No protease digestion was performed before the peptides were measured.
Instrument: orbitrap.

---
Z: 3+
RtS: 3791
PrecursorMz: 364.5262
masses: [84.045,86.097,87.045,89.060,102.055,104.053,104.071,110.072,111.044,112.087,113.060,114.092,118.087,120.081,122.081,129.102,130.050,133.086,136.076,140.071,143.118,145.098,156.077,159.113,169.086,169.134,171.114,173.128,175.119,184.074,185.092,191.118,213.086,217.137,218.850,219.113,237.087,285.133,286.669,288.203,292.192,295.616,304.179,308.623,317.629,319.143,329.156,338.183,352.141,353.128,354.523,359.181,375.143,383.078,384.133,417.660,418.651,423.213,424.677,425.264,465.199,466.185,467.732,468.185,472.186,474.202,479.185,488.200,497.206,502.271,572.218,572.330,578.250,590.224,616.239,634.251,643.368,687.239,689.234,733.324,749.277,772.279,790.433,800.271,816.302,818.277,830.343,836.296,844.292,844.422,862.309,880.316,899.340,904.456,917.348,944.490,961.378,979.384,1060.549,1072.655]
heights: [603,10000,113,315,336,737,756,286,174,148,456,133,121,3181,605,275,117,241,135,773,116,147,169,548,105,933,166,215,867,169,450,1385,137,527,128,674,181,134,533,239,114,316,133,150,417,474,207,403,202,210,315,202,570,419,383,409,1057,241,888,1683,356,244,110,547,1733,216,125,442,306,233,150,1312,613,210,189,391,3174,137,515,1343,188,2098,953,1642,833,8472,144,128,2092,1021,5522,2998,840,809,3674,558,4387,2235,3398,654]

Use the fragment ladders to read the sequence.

A precursor at m/z 364.5262 with charge 3+ means a neutral mass of 1090.557 Da.

y series, read from the C-terminus, beginning at water plus a proton (19.018):
y1 175.119: +156.101 = R
y2 288.203: +113.084 = L/I
y3 425.264: +137.061 = H
y4 572.330: +147.066 = F
y5 643.368: +71.038 = A
y6 790.433: +147.065 = F
Going from the last y ion to the whole peptide (MH+): 301.13 = an unassigned stretch

So far the sequence reads [gap 301.13]FAFHLR, with masses in place of the unread parts. L stands for leucine or isoleucine, which have the same mass.

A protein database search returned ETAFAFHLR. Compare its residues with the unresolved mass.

Gap 301.13 -> ETA (301.127)
Its calculated mass is 1090.556 Da, and the precursor gives 1090.557.

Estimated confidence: very high, 99%
Fragment assignments:
- 175.12: y1+ +R
- 288.20: y2+ +L
- 425.26: y3+ +H
- 572.33: y4+ +F
- 286.67: y4++
- 643.37: y5+ +A
- 790.43: y6+ +F
- 213.09: b2-H2O+
- 102.06: a1+
- 84.05: immonium E-H2O
- 86.10: immonium L/I
- 110.07: immonium H
- 112.09: immonium R-NH3
- 120.08: immonium F